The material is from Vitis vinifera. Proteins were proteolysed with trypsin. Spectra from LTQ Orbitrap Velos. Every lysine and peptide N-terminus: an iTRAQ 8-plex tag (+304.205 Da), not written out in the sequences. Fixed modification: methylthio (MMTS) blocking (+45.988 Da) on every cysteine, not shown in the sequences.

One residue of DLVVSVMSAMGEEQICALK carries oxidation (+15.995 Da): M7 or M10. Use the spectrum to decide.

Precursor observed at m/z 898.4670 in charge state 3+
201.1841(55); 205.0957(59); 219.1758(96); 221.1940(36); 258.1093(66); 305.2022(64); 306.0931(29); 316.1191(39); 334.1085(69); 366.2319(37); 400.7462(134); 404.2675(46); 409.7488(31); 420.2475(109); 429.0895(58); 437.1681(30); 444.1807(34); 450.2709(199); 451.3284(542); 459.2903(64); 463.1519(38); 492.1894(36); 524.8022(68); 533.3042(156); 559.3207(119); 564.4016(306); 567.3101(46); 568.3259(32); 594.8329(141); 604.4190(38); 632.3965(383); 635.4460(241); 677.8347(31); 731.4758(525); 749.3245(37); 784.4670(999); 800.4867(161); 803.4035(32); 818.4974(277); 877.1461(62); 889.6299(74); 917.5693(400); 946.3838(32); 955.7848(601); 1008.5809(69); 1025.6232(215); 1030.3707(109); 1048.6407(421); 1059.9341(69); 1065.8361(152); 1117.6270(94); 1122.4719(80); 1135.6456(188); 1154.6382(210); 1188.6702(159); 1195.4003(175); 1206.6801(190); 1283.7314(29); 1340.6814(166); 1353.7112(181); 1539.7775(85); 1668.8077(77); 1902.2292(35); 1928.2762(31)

Site: M10. Peptide: DLVVSVMSAM[Oxidation]GEEQICALK. A modification at M10 accounts for b(7) at 1048.6407, b(8) at 1135.6456 and b(9) at 1206.6801, whereas one at M7 does not.

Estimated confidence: 99%
Identified fragments: y(4) 784.4670 | y(1) 451.3284 | b(4) 731.4758 | b(7) 1048.6407 | b(6) 917.5693 | b(3) 632.3965 | y(2) 564.4016 | b(5) 818.4974 | y(3) 635.4460 | y(6) 1025.6232 | y(7) 1154.6382 | b(9) 1206.6801 | b(8) 1135.6456 | b(10) 1353.7112 | y(9) 1340.6814 | b(5)-H2O 800.4867 | b(9)-H2O 1188.6702 | b(2) 533.3042 | b(1) 420.2475 | b(8)-H2O 1117.6270 | b(12) 1539.7775 | b(13) 1668.8077 | int M[Oxidation]GE 334.1085 | y(6)-NH3 1008.5809 | int EQ 258.1093 | precursor-CH4SO³⁺ 877.1461 | int GEE 316.1191 | int M[Oxidation]GEE 463.1519 | a(3) 604.4190 | int GEEQ 444.1807